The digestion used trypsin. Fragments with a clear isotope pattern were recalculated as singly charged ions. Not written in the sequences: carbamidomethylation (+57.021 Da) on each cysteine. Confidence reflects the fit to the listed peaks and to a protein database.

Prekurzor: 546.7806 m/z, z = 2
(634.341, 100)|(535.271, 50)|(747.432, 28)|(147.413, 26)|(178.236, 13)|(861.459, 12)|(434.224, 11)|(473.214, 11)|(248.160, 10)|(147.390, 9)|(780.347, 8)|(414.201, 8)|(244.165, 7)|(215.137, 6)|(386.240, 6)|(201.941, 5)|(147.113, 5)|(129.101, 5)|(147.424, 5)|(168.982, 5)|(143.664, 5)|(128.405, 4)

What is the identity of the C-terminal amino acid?
Lysine, symbol K.

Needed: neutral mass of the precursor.
The neutral mass is 1091.547 Da, from (m/z − 1.00728) × 2.

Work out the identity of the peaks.
147.113: y1, 248.160: y2, 434.224: y4, 535.271: y5, 634.341: y6, 747.432: y7, 861.459: y8, 129.101: y1-H2O

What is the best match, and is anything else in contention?
  GSSNIVTGETK, 0.99